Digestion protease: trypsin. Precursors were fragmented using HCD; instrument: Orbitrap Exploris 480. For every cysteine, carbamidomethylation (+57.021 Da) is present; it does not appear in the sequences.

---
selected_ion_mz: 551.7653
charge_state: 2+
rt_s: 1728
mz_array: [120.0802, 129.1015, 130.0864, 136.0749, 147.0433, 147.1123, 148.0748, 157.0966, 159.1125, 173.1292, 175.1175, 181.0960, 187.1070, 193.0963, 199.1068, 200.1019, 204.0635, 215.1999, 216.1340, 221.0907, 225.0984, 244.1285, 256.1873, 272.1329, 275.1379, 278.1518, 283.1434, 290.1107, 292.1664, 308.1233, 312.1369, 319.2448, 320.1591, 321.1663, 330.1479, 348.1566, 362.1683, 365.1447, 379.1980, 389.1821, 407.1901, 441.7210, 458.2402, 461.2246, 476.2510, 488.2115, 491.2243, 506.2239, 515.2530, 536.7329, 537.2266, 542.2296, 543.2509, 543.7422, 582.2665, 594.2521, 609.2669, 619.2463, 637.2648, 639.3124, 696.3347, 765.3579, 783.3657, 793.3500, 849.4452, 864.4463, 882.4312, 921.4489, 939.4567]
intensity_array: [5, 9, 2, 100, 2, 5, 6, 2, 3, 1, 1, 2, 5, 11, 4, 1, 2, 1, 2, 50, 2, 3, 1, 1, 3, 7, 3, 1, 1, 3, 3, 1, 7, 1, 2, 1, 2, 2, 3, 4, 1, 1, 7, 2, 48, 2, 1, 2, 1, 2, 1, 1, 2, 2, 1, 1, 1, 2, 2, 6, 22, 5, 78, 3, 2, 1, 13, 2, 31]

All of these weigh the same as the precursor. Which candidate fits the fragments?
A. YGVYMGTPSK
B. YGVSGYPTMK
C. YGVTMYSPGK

B - YGVSGYPTMK. b and y ions matched: 7 for A, 13 for B and 7 for C.

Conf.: 0.99
Fragment annotation: {"y1": 147.1123, "y2": 278.1518, "y3": 379.1980, "y4": 476.2510, "y5": 639.3124, "y6": 696.3347, "y7": 783.3657, "y8": 882.4312, "y8++": 441.7210, "y9": 939.4567, "b2": 221.0907, "b3": 320.1591, "b4": 407.1901, "y1-H2O": 129.1015, "y1-NH3": 130.0864, "y3-NH3": 362.1683, "y4-H2O": 458.2402, "y7-H2O": 765.3579, "y9-H2O": 921.4489, "y9-H2O++": 461.2246, "b4-H2O": 389.1821, "b6-H2O": 609.2669, "a2": 193.0963, "a3": 292.1664, "precursor-NH3++": 543.2509, "internal GV": 157.0966, "internal VS-CO": 159.1125, "internal PT-H2O": 181.0960, "internal VS": 187.1070, "internal PT": 199.1068, "internal GVS": 244.1285, "internal SGY-H2O": 290.1107, "internal SGY": 308.1233, "internal PTM-H2O": 312.1369, "internal PTM": 330.1479, "immonium Y": 136.0749}